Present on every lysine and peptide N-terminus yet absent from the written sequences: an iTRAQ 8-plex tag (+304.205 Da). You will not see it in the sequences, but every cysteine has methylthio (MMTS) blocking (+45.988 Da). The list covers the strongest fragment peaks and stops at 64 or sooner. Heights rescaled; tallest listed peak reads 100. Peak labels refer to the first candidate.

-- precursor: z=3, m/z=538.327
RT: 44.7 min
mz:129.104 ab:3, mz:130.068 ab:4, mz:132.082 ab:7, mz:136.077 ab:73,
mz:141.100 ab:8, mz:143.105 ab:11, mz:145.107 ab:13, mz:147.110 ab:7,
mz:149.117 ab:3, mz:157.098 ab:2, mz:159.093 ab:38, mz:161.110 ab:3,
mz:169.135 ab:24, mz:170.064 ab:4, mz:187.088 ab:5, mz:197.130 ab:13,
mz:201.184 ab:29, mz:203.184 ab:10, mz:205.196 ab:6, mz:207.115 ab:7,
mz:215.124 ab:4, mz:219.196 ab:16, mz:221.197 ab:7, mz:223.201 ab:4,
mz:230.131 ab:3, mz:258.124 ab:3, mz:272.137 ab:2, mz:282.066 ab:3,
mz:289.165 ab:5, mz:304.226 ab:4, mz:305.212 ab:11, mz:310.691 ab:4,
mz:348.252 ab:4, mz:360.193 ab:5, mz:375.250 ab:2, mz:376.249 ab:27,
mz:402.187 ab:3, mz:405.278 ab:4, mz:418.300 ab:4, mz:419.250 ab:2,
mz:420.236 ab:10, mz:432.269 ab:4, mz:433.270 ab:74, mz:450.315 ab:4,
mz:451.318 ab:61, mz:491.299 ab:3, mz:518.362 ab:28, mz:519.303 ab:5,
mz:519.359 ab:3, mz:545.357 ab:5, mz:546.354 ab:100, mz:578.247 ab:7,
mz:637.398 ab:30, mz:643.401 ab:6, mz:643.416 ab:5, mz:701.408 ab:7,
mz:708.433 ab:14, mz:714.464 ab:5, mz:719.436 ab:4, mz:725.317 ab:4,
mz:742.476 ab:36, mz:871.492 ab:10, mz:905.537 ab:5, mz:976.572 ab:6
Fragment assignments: 546.35 is b3+, 433.27 is b2+, 136.08 is imm(Y), 451.32 is y1+, 159.09 is imm(W), 742.48 is b5+, 637.40 is y2+, 518.36 is a3+, 376.25 is b1+, 708.43 is y3+, 305.21 is intact tag, 871.49 is y4+, 643.40 is b4+, 976.57 is b7+, 905.54 is b6+, 360.19 is internal PVY, 310.69 is y2-NH3++, 348.25 is a1+, 405.28 is a2+, 258.12 is internal AW
Candidates, best first:
#1 AGIPVYAWK (confident, 99%)
Modifications: only the fixed ones
Molecular formula: C64[13C]14H121N17[15N]2O17
Monoisotopic mass: 1611.9598 Da
Bond coverage: 8 of 8
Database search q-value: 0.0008
Protein: Adenosylhomocysteinase (AHCY, P23526)
Species: Homo sapiens
Observed mass: 1611.959 Da

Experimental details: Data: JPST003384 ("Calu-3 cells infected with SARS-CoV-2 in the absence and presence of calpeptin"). Sample organism: Homo sapiens. Recorded for this sample: strain: Calu-3; material: cells. The proteins had been digested by trypsin. Instrument = TripleTOF 5600.